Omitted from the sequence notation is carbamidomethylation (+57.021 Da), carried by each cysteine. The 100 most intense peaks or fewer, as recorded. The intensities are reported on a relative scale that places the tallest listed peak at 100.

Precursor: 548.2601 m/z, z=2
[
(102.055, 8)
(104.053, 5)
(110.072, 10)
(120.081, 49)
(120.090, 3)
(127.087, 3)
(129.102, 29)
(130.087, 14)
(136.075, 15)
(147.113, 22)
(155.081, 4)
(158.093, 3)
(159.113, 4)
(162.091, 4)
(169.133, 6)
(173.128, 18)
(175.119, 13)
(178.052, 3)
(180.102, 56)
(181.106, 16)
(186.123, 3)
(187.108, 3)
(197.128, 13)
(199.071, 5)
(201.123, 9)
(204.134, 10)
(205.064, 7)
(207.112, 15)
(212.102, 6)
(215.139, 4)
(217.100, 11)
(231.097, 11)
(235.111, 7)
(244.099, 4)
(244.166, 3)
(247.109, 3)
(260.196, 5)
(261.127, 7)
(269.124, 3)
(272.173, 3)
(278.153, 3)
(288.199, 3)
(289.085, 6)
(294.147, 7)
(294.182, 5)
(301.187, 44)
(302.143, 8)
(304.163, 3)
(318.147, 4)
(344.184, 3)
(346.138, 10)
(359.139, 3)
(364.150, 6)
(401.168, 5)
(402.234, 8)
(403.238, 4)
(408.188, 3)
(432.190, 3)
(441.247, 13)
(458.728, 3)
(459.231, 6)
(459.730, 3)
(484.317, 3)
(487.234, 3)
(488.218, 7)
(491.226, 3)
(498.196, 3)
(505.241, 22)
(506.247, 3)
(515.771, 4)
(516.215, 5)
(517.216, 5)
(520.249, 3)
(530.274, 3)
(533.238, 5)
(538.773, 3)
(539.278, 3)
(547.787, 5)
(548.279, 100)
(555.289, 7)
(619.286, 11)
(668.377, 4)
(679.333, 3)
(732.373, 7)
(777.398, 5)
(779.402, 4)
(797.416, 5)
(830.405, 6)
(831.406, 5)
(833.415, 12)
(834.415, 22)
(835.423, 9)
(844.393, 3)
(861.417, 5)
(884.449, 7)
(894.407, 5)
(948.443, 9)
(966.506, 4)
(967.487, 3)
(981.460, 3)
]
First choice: FSEINPNM(ox)K 0.99
PTMs: oxidation on M8
Calculated mass: 1094.5066 Da
Error: -0.9 ppm
Bond coverage: 8 of 8
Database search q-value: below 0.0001
Source protein: Adhesion G protein-coupled receptor E5 (Adgre5, Q9Z0M6)
Residues whose order the peaks leave open: none
What each peak is:
- y1, 147.113
- y2, 294.147
- y3, 408.188
- y4, 505.241
- y5, 619.286
- y6, 732.373
- y7, 861.417
- y8, 948.443
- b2, 235.111
- b3, 364.150
- y1-H2O, 129.102
- y1-NH3, 130.087
- y4-CH4SO, 441.247
- y4-H2O, 487.234
- y4-NH3, 488.218
- y5-CH4SO, 555.289
- y7-CH4SO, 797.416
- y7-NH3, 844.393
- y8-CH4SO, 884.449
- b2-H2O, 217.100
- b3-H2O, 346.138
- b4-H2O, 459.231
- a2, 207.112
- internal PNM(ox), 359.139
- immonium E, 102.055
- immonium M, 104.053
- immonium F, 120.081
- y4 iso1, 506.247

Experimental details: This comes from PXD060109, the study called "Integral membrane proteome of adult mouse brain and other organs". The specimen is from Mus musculus. Sample details: genotype: wild type; material: spleen; extract: integral membrane fraction (carbonate-extracted); time: adult. Peptides were generated by digestion with trypsin.